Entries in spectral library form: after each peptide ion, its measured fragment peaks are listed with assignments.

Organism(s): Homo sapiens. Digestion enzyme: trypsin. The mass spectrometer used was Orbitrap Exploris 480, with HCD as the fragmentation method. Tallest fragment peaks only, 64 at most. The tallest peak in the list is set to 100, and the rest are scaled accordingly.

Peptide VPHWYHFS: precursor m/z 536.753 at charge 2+
<peaks>
120.08 (100) [imm F],
120.09 (6),
129.10 (15),
130.07 (8),
130.09 (11),
136.08 (8) [imm Y],
143.12 (8),
147.11 (12),
155.08 (12),
166.06 (10),
169.14 (12) [a2],
184.11 (8),
195.08 (13),
197.13 (8) [b2],
207.12 (10),
210.09 (7),
212.10 (25),
218.15 (13),
226.70 (15),
235.12 (30),
252.10 (12),
253.12 (19) [y2],
269.13 (11),
278.15 (14),
285.14 (7),
298.64 (9),
301.13 (10),
312.64 (13),
316.17 (6) [b3-H2O],
317.22 (8),
324.15 (15),
334.19 (7) [b3],
346.66 (6),
347.17 (19),
361.17 (19),
372.17 (6) [y3-H2O],
373.17 (7),
386.18 (7),
390.18 (20) [y3],
396.70 (12),
410.70 (6) [b6²⁺],
421.21 (7),
434.70 (9),
438.69 (26) [y6²⁺],
443.70 (7),
469.20 (13),
479.28 (14),
484.27 (6),
487.21 (36) [y7²⁺],
489.26 (26),
490.27 (13),
515.21 (9),
519.27 (15),
520.26 (7) [b4],
602.35 (10),
603.36 (16),
624.27 (15) [HWYH internal],
689.39 (24),
690.39 (43),
721.33 (17) [PHWYH internal],
739.32 (10) [y5],
803.48 (11),
860.50 (25),
876.38 (7) [y6]
</peaks>
Probability: 0.98

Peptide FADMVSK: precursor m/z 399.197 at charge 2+
<peaks>
120.08 (100) [imm F],
129.10 (5) [y1-H2O],
130.09 (2) [y1-NH3],
147.11 (5) [y1],
162.09 (3),
170.06 (4),
175.12 (5),
185.17 (6),
187.11 (2) [VS internal],
191.12 (16) [a2],
207.11 (2),
216.14 (4) [y2-H2O],
219.08 (3) [DM-CO internal],
219.11 (4) [b2],
225.68 (2),
226.68 (5),
226.71 (2),
229.13 (2),
234.15 (21) [y2],
247.08 (7) [DM internal],
276.17 (5),
281.24 (2),
318.11 (8) [ADM internal],
333.21 (5) [y3],
334.14 (3) [b3],
346.15 (3) [DMV internal],
366.16 (2),
385.68 (3),
389.19 (3),
405.21 (3),
464.26 (6) [y4],
487.30 (4),
542.27 (3),
564.29 (8),
579.29 (10) [y5],
586.37 (9),
650.32 (15) [y6],
685.43 (3),
777.72 (2)
</peaks>
Probability: 0.99

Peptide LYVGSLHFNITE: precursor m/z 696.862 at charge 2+
<peaks>
120.08 (22) [imm F],
129.10 (35) [VG-CO internal],
130.05 (5) [y1-H2O],
130.09 (5),
133.04 (16),
136.08 (100) [imm Y],
147.11 (8),
148.06 (24) [y1],
157.10 (8) [VG internal],
175.12 (8),
201.12 (43) [SL internal],
226.69 (19),
229.12 (23),
231.10 (5) [y2-H2O],
235.15 (8),
244.17 (21),
249.11 (35) [y2],
249.16 (95) [a2],
251.12 (9),
262.12 (5) [FN internal],
276.07 (6),
277.16 (50) [b2],
279.12 (5),
288.20 (18),
367.21 (5),
395.21 (9) [GSLH internal],
408.16 (7),
411.22 (8),
412.23 (8),
466.28 (6),
494.27 (11),
512.26 (7) [LHFN internal],
514.29 (6),
542.28 (17),
563.31 (7),
628.34 (10),
641.34 (7),
656.32 (15),
741.41 (7),
755.39 (11),
760.37 (6) [y6],
769.40 (14),
770.42 (10) [b7],
778.36 (7),
848.39 (15),
849.39 (23),
852.43 (6),
868.47 (17),
870.46 (10),
889.49 (6),
918.46 (6),
951.50 (5),
962.47 (9),
1003.52 (5),
1017.50 (10) [y9],
1031.54 (21) [b9],
1048.50 (8),
1049.51 (22),
1050.51 (27),
1116.58 (20) [y10],
1125.61 (7),
1145.62 (6),
1162.60 (6),
1163.60 (7)
</peaks>
Probability: 0.99

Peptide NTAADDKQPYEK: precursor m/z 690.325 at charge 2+
<peaks>
129.07 (10),
129.10 (23) [y1-H2O],
130.09 (12) [y1-NH3],
136.08 (34) [imm Y],
143.08 (21) [AA internal],
147.11 (20) [y1],
171.08 (19),
173.09 (10) [TA internal],
175.12 (17),
188.10 (40) [a2],
198.09 (22) [b2-H2O],
199.07 (10) [b2-NH3],
216.10 (81) [b2],
216.12 (6),
226.69 (17),
233.13 (7) [PY-CO internal],
241.13 (6),
244.13 (8) [DK internal],
258.15 (18) [y2-H2O],
261.12 (10) [PY internal],
269.13 (18) [b3-H2O],
276.16 (20) [y2],
287.13 (23) [b3],
328.64 (13),
390.17 (15) [PYE internal],
404.19 (13),
439.22 (9) [y3],
454.23 (8) [y7²⁺],
519.22 (10),
536.27 (100) [y4],
546.25 (7),
547.26 (15) [y9²⁺],
558.25 (6),
582.78 (18) [y10²⁺],
629.29 (22),
633.30 (16) [y11²⁺],
644.32 (6),
646.32 (14) [y5-H2O],
647.31 (16) [y5-NH3],
656.28 (11),
664.33 (10) [y5],
681.82 (17) [prec-NH3²⁺],
792.43 (12) [y6],
826.38 (29) [b8-H2O],
827.37 (25),
828.39 (11),
844.38 (15) [b8],
893.39 (6),
907.46 (18) [y7],
935.41 (6),
937.43 (7),
939.46 (8),
940.47 (10),
947.41 (8),
963.43 (11),
964.42 (14),
1022.48 (28) [y8],
1093.52 (42) [y9],
1094.50 (16),
1099.49 (6),
1127.49 (8),
1128.50 (8),
1164.56 (35) [y10],
1165.54 (17)
</peaks>
Probability: 0.99